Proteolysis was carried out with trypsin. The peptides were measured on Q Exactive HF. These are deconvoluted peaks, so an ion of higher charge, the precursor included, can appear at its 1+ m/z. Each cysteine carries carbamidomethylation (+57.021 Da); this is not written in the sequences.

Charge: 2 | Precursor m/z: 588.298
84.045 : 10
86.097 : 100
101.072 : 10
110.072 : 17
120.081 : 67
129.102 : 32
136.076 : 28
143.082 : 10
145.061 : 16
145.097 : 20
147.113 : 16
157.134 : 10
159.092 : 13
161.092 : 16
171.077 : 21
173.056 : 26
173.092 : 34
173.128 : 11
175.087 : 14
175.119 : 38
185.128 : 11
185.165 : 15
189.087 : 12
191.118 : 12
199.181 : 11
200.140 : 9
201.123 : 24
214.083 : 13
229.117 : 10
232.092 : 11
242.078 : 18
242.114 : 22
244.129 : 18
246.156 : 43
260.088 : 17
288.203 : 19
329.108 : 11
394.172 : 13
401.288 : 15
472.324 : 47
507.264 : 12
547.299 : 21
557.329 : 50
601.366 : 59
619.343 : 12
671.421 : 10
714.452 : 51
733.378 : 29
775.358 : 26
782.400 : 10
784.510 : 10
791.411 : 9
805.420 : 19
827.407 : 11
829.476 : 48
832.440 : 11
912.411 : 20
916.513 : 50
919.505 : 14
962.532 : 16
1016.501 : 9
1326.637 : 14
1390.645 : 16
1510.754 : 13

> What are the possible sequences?
1. DGSSDLEALLR - 0.99

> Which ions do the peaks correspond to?
y1 (175.119), y2 (288.203), y3 (401.288), y4 (472.324), y5 (601.366), y6 (714.452), y7 (829.476), y8 (916.513), b2 (173.056), b3 (260.088), b3-H2O (242.078), b4-H2O (329.108), a2 (145.061), a3 (232.092), E-H2O immonium (84.045), L/I immonium (86.097)